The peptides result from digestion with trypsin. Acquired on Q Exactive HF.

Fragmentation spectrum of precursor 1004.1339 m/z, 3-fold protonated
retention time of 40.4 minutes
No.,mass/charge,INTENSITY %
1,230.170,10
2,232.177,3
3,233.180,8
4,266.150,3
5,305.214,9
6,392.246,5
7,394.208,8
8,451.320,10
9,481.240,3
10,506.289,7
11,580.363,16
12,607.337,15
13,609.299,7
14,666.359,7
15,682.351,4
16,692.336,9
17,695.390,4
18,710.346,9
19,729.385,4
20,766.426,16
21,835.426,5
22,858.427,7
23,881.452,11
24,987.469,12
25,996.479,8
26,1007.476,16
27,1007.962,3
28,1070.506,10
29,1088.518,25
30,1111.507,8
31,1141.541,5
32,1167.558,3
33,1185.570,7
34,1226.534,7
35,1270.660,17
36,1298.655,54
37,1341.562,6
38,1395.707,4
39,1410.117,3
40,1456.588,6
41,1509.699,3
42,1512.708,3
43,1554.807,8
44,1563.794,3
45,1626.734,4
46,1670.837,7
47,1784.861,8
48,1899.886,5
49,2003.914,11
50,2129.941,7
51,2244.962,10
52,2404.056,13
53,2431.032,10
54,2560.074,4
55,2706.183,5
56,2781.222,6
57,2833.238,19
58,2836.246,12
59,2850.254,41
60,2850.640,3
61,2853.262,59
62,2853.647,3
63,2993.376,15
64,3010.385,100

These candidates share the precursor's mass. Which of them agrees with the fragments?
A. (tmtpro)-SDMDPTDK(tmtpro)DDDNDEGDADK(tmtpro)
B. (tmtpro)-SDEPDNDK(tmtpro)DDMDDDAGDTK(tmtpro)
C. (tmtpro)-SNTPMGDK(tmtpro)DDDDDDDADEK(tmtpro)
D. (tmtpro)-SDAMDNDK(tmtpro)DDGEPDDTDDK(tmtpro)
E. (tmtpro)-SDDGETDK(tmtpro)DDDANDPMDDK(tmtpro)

Option C.

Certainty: 99%
Fragment ions: 451.320 is y1, 580.363 is y2, 695.390 is y3, 766.426 is y4, 881.452 is y5, 996.479 is y6, 1111.507 is y7, 1226.534 is y8, 1341.562 is y9, 1456.588 is y10, 2003.914 is y12, 2404.056 is y16, 392.246 is b1, 506.289 is b2, 607.337 is b3, 835.426 is b5, 1007.476 is b7, 1554.807 is b9, 1784.861 is b11, 1899.886 is b12, 1007.962 is b13^2+, 2129.941 is b14, 2244.962 is b15, 2431.032 is b17, 2560.074 is b18, 3010.385 is precursor, 305.214 is whole tag